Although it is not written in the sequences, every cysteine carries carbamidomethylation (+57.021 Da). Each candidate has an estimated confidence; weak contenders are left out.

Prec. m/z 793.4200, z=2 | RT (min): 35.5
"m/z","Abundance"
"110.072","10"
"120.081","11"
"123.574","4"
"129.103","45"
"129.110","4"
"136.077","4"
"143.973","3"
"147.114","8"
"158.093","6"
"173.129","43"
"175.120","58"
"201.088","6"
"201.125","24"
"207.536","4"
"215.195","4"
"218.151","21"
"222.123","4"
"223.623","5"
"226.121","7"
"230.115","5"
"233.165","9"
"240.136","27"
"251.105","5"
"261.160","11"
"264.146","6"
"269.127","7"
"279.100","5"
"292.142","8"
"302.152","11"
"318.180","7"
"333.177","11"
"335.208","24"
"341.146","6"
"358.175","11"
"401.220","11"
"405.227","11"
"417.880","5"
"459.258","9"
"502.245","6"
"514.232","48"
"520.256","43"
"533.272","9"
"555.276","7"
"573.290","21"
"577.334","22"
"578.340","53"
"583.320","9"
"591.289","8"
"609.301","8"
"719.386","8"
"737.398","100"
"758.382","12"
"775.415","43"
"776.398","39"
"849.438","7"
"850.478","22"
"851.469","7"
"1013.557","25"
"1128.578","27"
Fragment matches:
147.114,y1
218.151,y2
333.177,y3
583.320,y5
737.398,y7
850.478,y8
1013.557,y9
1128.578,y10
201.125,b2
573.290,b5
849.438,b7
129.103,y1-H2O
719.386,y7-H2O
555.276,b5-H2O
173.129,a2
292.142,internal PGH
405.227,internal LPGH
520.256,internal PGHLD
591.289,internal PGHLDA
110.072,imm H
136.077,imm Y
Candidate: SLEKDYLPGHLDAK
Posterior probability: 99%
Alternative assignments: n/a
PTMs: none | Formula: C71H112N18O23 | Monoisotopic mass: 1584.8148 Da | Mass error: +6.7 ppm | Share of listed intensity explained: 47% | Cleavages seen: 9 of 13 | Precursor neutral mass: 1584.825 Da

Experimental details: The sample analysed here came from Homo sapiens. The peptides come from proteins digested with trypsin. Note that fragmentation was by HCD.